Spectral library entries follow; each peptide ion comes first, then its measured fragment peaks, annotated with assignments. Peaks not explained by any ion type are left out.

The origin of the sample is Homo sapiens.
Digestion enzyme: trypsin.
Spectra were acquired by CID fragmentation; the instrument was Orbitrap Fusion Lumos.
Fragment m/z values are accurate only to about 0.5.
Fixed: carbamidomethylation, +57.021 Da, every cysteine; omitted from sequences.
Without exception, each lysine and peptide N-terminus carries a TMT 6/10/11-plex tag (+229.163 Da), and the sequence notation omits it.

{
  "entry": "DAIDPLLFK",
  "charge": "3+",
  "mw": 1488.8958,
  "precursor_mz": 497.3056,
  "peaks": [[318.8,12.90,"y3++"],[371.2,11.76,"b5++"],[376.2,23.08,"y1"],[377.2,1.50,"y1 isotope"],[423.9,4.63,"y5++"],[427.8,24.18,"b6++"],[484.4,100.00,"b7++"],[523.3,74.46,"y2"],[524.3,6.46,"y2 isotope"],[557.9,25.95,"b8++"],[636.4,14.05,"y3"],[637.4,1.37,"y3 isotope"],[644.3,4.99,"b4"],[741.3,3.43,"b5"],[854.4,26.73,"b6"],[855.4,4.50,"b6 isotope"],[967.5,3.26,"b7"]]
}
Confidence: confident, 99%

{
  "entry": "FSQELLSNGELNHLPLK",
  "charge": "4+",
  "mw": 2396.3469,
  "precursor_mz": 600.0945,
  "peaks": [[293.8,11.34,"y3++"],[376.3,6.86,"y1"],[474.4,49.98,"b6++"],[475.9,8.07,"y6++"],[484.4,8.62,"y11+++"],[489.4,5.24,"y2"],[517.9,21.74,"b7++"],[522.1,11.80,"y12+++"],[532.5,13.70,"y7++"],[586.4,35.40,"y3"],[587.5,10.69,"y3 isotope"],[625.5,36.52,"y9++"],[682.5,36.04,"y10++"],[721.4,32.45,"b4"],[722.3,6.86,"b4 isotope"],[724.5,2.60,"b11++"],[726.1,100.00,"y11++"],[782.6,40.60,"y12++"],[834.5,35.47,"b5"],[835.4,9.63,"b5 isotope"],[839.1,4.08,"y13++"],[850.1,16.00,"b13++"],[906.6,18.58,"b14++"],[947.5,7.95,"b6"],[948.5,2.28,"b6 isotope"]]
}
Confidence: confident, 99%

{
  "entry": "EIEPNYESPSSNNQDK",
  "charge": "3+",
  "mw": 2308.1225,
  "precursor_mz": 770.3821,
  "peaks": [[376.3,11.27,"y1"],[377.3,1.82,"y1 isotope"],[488.4,15.56,"b6++"],[491.3,16.67,"y2"],[492.3,3.51,"y2 isotope"],[560.0,100.00,"y8++"],[596.6,15.94,"b8++"],[601.4,19.93,"b3 or y3-H2O"],[603.5,61.08,"y9++"],[619.3,10.01,"y3"],[620.4,3.76,"y3 isotope"],[733.4,9.03,"y4"],[734.4,4.24,"y4 isotope"],[812.5,14.11,"b5"],[813.4,8.86,"b5 isotope"],[830.4,4.46,"y5-NH3"],[846.2,14.60,"b13++ or y13-H2O++"],[934.5,4.33,"y6"],[975.5,6.03,"b6"],[1021.6,2.96,"y7"],[1104.5,27.51,"b7"],[1105.5,22.96,"b7 isotope"],[1118.5,15.55,"y8"],[1119.5,12.61,"y8 isotope"],[1191.6,34.45,"b8"],[1205.5,6.88,"y9"],[1206.6,4.43,"y9 isotope"],[1334.6,2.01,"y10"]]
}
Confidence: confident, 99%

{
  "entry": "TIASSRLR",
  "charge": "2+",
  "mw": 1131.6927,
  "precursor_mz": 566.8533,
  "peaks": [[444.3,100.00,"y3 or b2"],[487.4,5.53,"a3"],[515.3,18.79,"b3"],[516.5,1.05,"b3 isotope"],[557.9,19.08,"prec-H2O++"],[600.4,2.42,"y5-H2O"],[618.4,19.21,"y5"],[689.4,95.21,"y6"],[690.5,3.02,"y6 isotope"]]
}
Confidence: probable, 90%

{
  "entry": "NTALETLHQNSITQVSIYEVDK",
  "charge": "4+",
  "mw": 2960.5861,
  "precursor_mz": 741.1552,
  "peaks": [[376.3,30.53,"y1"],[377.3,3.73,"y1 isotope"],[473.3,5.84,"y2-H2O"],[491.3,100.00,"y2"],[492.3,23.51,"y2 isotope"],[590.4,52.81,"y3"],[591.4,16.11,"y3 isotope"],[701.4,3.10,"y4-H2O"],[719.5,30.51,"y4"],[720.5,14.11,"y4 isotope"],[767.6,11.54,"b12-H2O++"],[776.7,48.33,"b12++"],[827.2,14.31,"b13++"],[863.0,8.11,"y13++"],[882.4,35.87,"y5"],[883.4,12.51,"y5 isotope"],[891.2,26.16,"b14++"],[940.8,65.96,"b15++"],[975.3,46.60,"b16-H2O++"],[1031.8,24.84,"b17-H2O++"],[1040.9,53.70,"b17++"]]
}
Confidence: confident, 99%

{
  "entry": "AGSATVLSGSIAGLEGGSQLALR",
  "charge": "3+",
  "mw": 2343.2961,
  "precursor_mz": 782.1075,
  "peaks": [[288.2,16.26,"y2"],[359.2,13.65,"y3"],[360.3,2.42,"y3 isotope"],[472.3,17.76,"y4"],[473.2,7.06,"y4 isotope"],[516.4,2.22,"b4"],[578.6,27.08,"b11-H2O++"],[586.4,3.99,"y12++"],[600.4,6.82,"y5"],[601.3,2.65,"y5 isotope"],[617.3,2.83,"b5"],[623.1,19.15,"b12++"],[651.6,35.77,"b13++"],[687.4,9.44,"y6"],[688.5,4.07,"y6 isotope"],[708.2,37.94,"b14++"],[716.4,15.43,"b6"],[717.4,6.76,"b6 isotope"],[744.4,13.43,"y7"],[745.4,7.75,"y7 isotope"],[801.4,31.18,"y8"],[802.4,16.76,"y8 isotope"],[829.6,26.10,"b17++ or b7"],[873.3,10.41,"b18++"],[916.5,4.18,"b8"],[930.5,12.06,"y9"],[931.5,8.51,"y9 isotope"],[973.6,1.87,"b9"],[993.4,9.05,"b20++"],[1029.5,96.09,"b21++"],[1042.5,4.79,"b10-H2O"],[1043.5,6.09,"y10"],[1044.5,3.04,"y10 isotope"],[1060.5,2.19,"b10"],[1061.7,1.75,"b10 isotope"],[1083.6,2.38,"y11-NH3"],[1086.1,100.00,"b22++"],[1100.6,9.06,"y11"],[1171.6,5.07,"y12"],[1173.6,8.21,"b11"],[1174.6,6.15,"b11 isotope"],[1244.7,5.52,"b12"],[1301.7,1.78,"b13"],[1414.8,3.60,"b14"],[1543.8,2.24,"b15"]]
}
Confidence: confident, 99%